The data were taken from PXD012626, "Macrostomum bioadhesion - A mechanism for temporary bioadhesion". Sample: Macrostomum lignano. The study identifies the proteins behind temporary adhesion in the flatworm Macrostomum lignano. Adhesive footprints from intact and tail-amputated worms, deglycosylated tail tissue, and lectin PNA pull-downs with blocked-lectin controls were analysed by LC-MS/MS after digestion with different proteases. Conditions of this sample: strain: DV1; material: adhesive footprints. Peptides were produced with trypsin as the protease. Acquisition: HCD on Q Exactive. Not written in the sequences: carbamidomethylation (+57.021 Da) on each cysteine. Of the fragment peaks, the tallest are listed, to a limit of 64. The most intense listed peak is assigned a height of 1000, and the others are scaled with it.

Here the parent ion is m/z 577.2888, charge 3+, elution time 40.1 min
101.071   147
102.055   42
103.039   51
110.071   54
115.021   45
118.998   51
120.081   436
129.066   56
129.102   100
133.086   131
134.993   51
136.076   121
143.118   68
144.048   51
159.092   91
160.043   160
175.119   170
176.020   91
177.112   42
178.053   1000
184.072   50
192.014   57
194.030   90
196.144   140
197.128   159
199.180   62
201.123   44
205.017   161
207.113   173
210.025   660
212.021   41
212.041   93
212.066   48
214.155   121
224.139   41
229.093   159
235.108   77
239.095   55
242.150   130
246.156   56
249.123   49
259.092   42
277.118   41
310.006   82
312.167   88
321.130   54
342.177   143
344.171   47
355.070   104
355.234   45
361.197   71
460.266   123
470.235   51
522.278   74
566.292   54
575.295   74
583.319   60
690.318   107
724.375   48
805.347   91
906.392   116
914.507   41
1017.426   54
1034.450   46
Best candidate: NNLQLLQTDDDVWR
Estimated confidence: very strong, 99%
Explained intensity: 24%; Cleavages seen: 12 of 13; Order not shown by the fragments: none
Fragment matches: 101.071 imm. Q, 159.092 imm. W, 175.119 y1, 212.066 b2-NH3, 229.093 b2, 342.177 b3, 344.171 y2-NH3, 355.234 internal LQL, 361.197 y2, 460.266 y3, 470.235 b4, 566.292 b5-NH3, 575.295 y4, 583.319 b5, 690.318 y5, 805.347 y6, 906.392 y7, 1017.426 y8-NH3, 1034.450 y8